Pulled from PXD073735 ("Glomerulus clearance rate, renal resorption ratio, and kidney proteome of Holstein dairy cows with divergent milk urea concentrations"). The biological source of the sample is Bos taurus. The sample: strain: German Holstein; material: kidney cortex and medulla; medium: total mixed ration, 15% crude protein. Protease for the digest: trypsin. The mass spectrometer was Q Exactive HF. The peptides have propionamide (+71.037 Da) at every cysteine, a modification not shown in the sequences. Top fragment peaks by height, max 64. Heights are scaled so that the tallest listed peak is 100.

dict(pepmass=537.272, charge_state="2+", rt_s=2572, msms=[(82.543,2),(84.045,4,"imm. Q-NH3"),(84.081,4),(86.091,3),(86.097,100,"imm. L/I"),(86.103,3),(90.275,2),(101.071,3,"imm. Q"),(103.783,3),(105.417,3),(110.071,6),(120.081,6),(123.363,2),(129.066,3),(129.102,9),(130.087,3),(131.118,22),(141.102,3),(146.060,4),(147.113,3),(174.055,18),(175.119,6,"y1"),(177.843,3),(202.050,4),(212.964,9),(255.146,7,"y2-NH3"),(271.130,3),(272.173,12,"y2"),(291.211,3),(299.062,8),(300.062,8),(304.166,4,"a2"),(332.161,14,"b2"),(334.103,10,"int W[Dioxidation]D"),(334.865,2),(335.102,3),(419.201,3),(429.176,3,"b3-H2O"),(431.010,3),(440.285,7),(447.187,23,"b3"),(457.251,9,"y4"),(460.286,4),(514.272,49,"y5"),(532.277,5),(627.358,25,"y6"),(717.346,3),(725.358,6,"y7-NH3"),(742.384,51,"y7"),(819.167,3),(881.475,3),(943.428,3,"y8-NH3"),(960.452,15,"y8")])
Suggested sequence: IW[Dioxidation]DIGGQPR
ID confidence: tentative, 45%
Runners-up: LW[Dioxidation]DIGGQPR [tentative, 45%]
Observed mass: 1072.529 Da